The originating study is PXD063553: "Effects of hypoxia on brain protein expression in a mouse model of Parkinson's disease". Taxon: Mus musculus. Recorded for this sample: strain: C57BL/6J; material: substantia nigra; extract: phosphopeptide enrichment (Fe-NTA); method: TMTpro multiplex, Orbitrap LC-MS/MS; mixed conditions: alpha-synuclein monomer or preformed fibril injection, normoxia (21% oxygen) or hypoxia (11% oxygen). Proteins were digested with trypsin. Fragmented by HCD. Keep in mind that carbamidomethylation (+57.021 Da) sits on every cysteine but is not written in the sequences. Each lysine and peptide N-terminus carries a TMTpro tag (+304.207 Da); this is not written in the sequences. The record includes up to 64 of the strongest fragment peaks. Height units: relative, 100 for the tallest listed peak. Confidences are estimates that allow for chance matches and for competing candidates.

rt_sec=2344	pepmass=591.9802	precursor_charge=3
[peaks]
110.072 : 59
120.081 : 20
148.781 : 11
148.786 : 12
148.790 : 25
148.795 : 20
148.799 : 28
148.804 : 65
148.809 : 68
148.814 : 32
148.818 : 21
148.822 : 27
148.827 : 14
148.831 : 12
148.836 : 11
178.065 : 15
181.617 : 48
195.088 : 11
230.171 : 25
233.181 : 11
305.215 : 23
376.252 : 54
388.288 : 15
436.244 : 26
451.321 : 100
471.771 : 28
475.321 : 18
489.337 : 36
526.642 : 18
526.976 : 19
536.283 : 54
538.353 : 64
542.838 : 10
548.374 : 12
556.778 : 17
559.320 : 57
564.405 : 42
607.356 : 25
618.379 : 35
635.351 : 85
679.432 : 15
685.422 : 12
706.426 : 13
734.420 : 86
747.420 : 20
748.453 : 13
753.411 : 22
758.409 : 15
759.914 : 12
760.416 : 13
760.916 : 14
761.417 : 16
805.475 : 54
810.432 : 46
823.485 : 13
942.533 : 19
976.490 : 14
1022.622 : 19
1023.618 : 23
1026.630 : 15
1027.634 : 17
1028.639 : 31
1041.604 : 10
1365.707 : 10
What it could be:
1) ACVVHGS[Phospho]DLK (99%)
PTMs: phosphorylation on S7; Molecular formula: C61[13C]14H127N16[15N]4O24PS; Intensity explained: 44%; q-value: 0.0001; Observed mass: 1772.919 Da
Ions assigned: 451.321 is y1 +K | 564.405 is y2 +L | 679.432 is y3 +D | 376.252 is b1 +A | 536.283 is b2 +C | 635.351 is b3 +V | 734.420 is b4 +V | 436.244 is b5 2+ +H | 748.453 is y4-H3PO4 | 805.475 is y5-H3PO4 | 942.533 is y6-H3PO4 | 471.771 is y6-H3PO4 2+ | 1041.604 is y7-H3PO4 | 556.778 is b8-H3PO4 2+ | 607.356 is a3 | 706.426 is a4 | 559.320 is precursor-H3PO4 3+ | 195.088 is HG internal | 110.072 is imm(H) | 305.215 is intact tag